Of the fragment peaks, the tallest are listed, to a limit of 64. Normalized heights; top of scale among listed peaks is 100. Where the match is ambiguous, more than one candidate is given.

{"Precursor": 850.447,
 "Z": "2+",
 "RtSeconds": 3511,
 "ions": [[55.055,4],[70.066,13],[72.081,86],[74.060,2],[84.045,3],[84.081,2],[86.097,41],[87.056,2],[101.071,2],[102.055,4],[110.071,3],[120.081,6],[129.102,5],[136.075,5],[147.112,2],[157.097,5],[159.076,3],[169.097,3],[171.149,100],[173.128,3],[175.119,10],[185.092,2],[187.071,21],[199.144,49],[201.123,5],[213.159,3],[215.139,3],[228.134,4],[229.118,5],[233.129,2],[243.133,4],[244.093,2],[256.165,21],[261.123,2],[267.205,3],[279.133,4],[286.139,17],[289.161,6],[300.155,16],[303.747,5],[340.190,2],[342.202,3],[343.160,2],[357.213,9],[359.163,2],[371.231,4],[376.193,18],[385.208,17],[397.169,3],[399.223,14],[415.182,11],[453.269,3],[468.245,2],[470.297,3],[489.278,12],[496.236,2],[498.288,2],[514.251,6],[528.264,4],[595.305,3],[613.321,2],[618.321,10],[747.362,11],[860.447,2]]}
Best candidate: VVGELDLNIEELSNR (very high)
Modifications: none | Molecular formula: C72H122N20O27 | Share of listed intensity explained: 85% | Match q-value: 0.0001 | Precursor neutral mass: 1698.879 Da
Annotated peaks: 72.08 -> V immonium | 84.05 -> E-H2O immonium | 86.10 -> L/I immonium | 87.06 -> N immonium | 102.06 -> E immonium | 129.10 -> internal VG-CO | 157.10 -> internal VG | 159.08 -> internal GE-CO | 171.15 -> a2 | 173.13 -> internal LS-CO | 175.12 -> y1 | 187.07 -> internal GE | 199.14 -> b2 | 201.12 -> internal LS | 215.14 -> internal EL-CO | 228.13 -> internal LN | 229.12 -> internal LD | 243.13 -> internal EL | 256.17 -> b3 | 286.14 -> internal VGE | 289.16 -> y2 | 300.16 -> internal GEL | 342.20 -> internal LDL | 343.16 -> internal DLN | 357.21 -> a4 | 359.16 -> y3-NH3 | 376.19 -> y3 | 385.21 -> b4 | 399.22 -> internal VGEL | 415.18 -> internal GELD | 470.30 -> a5 | 489.28 -> y4 | 498.29 -> b5 | 595.31 -> b6-H2O | 613.32 -> b6 | 618.32 -> y5 | 747.36 -> y6 | 860.45 -> y7

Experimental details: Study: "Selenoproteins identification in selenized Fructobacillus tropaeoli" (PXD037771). Species of origin: Fructobacillus tropaeoli. The sample: strain: CRL 2034; material: cell-free extract; medium: MRSf; time: 24 h growth; extract: size-exclusion chromatography selenium peak fraction, trypsin digest. The digesting enzyme was trypsin. MS instrument: Q Exactive HF | fragmentation: HCD.